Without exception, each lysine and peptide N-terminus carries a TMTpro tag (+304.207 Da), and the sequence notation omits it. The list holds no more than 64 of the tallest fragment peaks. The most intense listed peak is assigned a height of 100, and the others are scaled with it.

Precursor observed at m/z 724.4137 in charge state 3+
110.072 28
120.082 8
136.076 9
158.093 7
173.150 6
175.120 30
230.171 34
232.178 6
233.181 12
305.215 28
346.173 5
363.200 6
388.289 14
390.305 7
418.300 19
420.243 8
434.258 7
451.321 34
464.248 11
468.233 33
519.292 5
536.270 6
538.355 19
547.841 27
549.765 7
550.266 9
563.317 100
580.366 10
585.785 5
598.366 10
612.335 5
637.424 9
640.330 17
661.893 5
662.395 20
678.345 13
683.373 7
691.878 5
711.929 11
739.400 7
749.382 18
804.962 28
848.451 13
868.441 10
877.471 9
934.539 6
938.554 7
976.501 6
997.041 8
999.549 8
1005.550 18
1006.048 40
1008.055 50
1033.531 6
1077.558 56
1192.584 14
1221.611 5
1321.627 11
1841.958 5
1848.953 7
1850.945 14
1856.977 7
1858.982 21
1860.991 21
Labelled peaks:
  175.120 y1
  363.200 y3
  464.248 y4
  563.317 y5
  678.345 y6
  749.382 y7
  848.451 y8
  976.501 y9
  1077.558 y10
  1192.584 y11
  1321.627 y12
  877.471 y13(2+)
  418.300 b1
  547.841 b4(2+)
  598.366 b5(2+)
  662.395 b6(2+)
  711.929 b7(2+)
  804.962 b9(2+)
  158.093 y1-NH3
  346.173 y3-NH3
  390.305 a1
  305.215 intact tag
Call: LKEDTQVADVTTSR (confidence 0.99)
PTMs: only the fixed ones | Elemental formula: C80[13C]14H161N21[15N]4O32 | Precursor error: +4.7 ppm | Share of listed intensity explained: 45% | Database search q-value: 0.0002 | Source protein: Fatty acid synthase (Fasn, P19096) | Protein positions: 1070-1083 | Order not shown by the fragments: T12-S13

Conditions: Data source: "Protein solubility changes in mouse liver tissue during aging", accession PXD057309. The sample originates from Mus musculus. Experimental condition: run type: fraction series; material: liver; fraction: 40. Protease for the digest: trypsin. MS2 spectra: HCD, acquired on Orbitrap Exploris 480.